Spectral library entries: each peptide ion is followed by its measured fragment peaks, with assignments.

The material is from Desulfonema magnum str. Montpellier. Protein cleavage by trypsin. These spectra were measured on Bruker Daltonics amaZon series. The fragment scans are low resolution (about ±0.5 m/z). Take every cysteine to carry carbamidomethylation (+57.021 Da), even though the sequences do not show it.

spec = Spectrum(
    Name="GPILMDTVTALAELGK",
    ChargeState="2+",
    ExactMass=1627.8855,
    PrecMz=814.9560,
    peaks={435.21: 306, 446.21: (873, "y4"), 512.13: (309, "b5"), 517.25: (755, "y5"), 627.35: (453, "b6"), 630.51: (314, "y6"), 690.21: 163, 701.46: (393, "y7"), 703.61: 187, 727.66: 153, 732.21: 190, 744.41: 143, 764.61: 184, 779.01: 290, 797.31: 166, 802.65: (725, "y8"), 827.49: (360, "b8"), 837.21: 147, 838.61: 149, 846.35: 356, 860.75: 201, 862.66: 363, 866.44: 240, 868.81: 266, 871.53: 617, 875.30: 207, 878.15: 455, 883.45: (285, "y9-H2O"), 887.68: 141, 888.21: 414, 891.41: 195, 896.38: 307, 901.62: (331, "y9"), 904.01: 154, 906.99: 213, 909.80: 267, 910.47: (388, "b9-H2O"), 912.41: 422, 914.51: 263, 916.81: 211, 928.51: (181, "b9"), 929.48: 465, 931.58: 254, 956.41: 156, 963.61: 263, 984.61: (248, "y10-H2O"), 999.68: (999, "b10"), 1011.41: 190, 1012.61: 141, 1026.21: 151, 1033.41: 276, 1037.21: 331, 1037.81: 248, 1069.61: 150, 1077.81: 165, 1094.61: (143, "b11-H2O"), 1117.86: (208, "y11"), 1165.61: (162, "b12-H2O"), 1183.66: (385, "b12"), 1248.80: (626, "y12"), 1312.87: (390, "b13"), 1425.89: (155, "b14"), 1614.43: 373, 2589.01: 163}
)
How sure: 0.99